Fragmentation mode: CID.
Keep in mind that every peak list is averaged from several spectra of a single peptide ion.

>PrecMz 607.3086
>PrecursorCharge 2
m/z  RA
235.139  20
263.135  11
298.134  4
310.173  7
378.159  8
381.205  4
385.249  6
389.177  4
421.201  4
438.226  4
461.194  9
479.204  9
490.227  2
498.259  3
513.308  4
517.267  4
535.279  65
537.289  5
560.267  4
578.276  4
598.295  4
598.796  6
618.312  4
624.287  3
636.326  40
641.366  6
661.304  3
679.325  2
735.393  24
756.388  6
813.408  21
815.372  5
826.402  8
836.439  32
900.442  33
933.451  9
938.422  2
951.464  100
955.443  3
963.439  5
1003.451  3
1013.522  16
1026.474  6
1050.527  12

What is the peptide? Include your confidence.
YVDTVTPQYK
Estimated confidence: 99%

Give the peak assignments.
mz,ion
235.139,a2
263.135,b2
310.173,y2
378.159,b3
389.177,internal-PQY
421.201,y3-17
438.226,y3
461.194,b4-18
479.204,b4
490.227,internal-TPQY
517.267,y9-17(2+)
535.279,y4
560.267,b5-18
578.276,b5
598.295,p-18(2+)
598.796,p-17(2+)
618.312,y5-18
636.326,y5
661.304,b6-18
679.325,b6
735.393,y6
836.439,y7
933.451,y8-18
951.464,y8
1050.527,y9

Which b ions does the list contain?
b2, b3, b4, b5 and b6.

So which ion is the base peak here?
m/z 951.464 is due to y8, that is, the last 8 residues (DTVTPQYK), charge 1+.

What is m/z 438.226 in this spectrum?
The peak at m/z 438.226 belongs to y3, i.e. the last 3 residues (QYK), charge 1+.

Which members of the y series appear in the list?
y2, y3, y4, y5, y6, y7, y8 and y9.